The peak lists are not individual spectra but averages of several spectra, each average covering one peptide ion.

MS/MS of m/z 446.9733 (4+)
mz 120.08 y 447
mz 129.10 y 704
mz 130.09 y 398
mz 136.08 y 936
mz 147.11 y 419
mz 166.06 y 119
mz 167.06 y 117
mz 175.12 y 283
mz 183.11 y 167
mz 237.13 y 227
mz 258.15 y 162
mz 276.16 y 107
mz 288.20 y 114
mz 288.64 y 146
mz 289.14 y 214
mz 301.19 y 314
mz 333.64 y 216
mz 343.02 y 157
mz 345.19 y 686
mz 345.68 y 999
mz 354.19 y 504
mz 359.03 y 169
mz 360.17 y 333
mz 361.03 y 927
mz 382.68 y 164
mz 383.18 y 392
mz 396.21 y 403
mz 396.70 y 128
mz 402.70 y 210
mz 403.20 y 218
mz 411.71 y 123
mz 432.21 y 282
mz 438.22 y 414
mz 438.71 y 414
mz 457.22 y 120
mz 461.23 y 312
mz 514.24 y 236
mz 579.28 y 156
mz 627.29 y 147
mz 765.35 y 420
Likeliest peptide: VHFIHNDAAGYVANEK
Estimated probability: 90%
Mods: none
Matched intensity: 31%
Bond coverage: 5 of 15
Order not fixed by the main ion series: V1-H2, F3-D7, A8-V12, A13-N14
Fragment ions:
mz 120.08 y 447 label imm(F)
mz 129.10 y 704 label y1-H2O
mz 130.09 y 398 label y1-NH3
mz 136.08 y 936 label imm(Y)
mz 147.11 y 419 label y1
mz 166.06 y 119 label n/a
mz 167.06 y 117 label n/a
mz 175.12 y 283 label n/a
mz 183.11 y 167 label n/a
mz 237.13 y 227 label b2
mz 258.15 y 162 label y2-H2O
mz 276.16 y 107 label y2
mz 288.20 y 114 label n/a
mz 288.64 y 146 label n/a
mz 289.14 y 214 label n/a
mz 301.19 y 314 label n/a
mz 333.64 y 216 label n/a
mz 343.02 y 157 label n/a
mz 345.19 y 686 label n/a
mz 345.68 y 999 label n/a
mz 354.19 y 504 label n/a
mz 359.03 y 169 label n/a
mz 360.17 y 333 label n/a
mz 361.03 y 927 label n/a
mz 382.68 y 164 label n/a
mz 383.18 y 392 label n/a
mz 396.21 y 403 label n/a
mz 396.70 y 128 label n/a
mz 402.70 y 210 label n/a
mz 403.20 y 218 label n/a
mz 411.71 y 123 label n/a
mz 432.21 y 282 label b7 2+
mz 438.22 y 414 label n/a
mz 438.71 y 414 label n/a
mz 457.22 y 120 label n/a
mz 461.23 y 312 label y4
mz 514.24 y 236 label n/a
mz 579.28 y 156 label n/a
mz 627.29 y 147 label n/a
mz 765.35 y 420 label n/a

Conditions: Sample source (organism): Escherichia coli. The method of fragmentation was HCD.